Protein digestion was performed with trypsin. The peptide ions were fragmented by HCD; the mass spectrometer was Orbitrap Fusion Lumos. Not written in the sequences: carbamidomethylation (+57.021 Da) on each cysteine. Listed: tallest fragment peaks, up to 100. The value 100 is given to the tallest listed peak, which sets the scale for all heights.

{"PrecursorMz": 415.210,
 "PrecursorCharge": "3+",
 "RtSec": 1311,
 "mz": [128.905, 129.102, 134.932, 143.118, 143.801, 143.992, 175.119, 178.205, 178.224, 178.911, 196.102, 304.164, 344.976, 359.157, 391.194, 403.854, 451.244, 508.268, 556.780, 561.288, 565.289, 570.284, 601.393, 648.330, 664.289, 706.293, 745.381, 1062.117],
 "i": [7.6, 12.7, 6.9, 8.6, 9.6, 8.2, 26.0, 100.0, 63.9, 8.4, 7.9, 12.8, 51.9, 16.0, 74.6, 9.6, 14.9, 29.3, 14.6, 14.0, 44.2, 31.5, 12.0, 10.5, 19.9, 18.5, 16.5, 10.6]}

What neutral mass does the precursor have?
In daltons, 1242.608, from (m/z − 1.00728) × 3.

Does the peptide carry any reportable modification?
No, there is none to report.

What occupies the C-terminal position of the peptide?
That is arginine (R).

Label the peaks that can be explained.
y1 175.119
y3^2 196.102
y2 304.164
y3 391.194
y8^2 451.244
y9^2 508.268
y10-17^2 556.780
y5 561.288
y10^2 565.289
y6 648.330
y7 745.381

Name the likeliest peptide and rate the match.
1. NNNRPSGISER | confident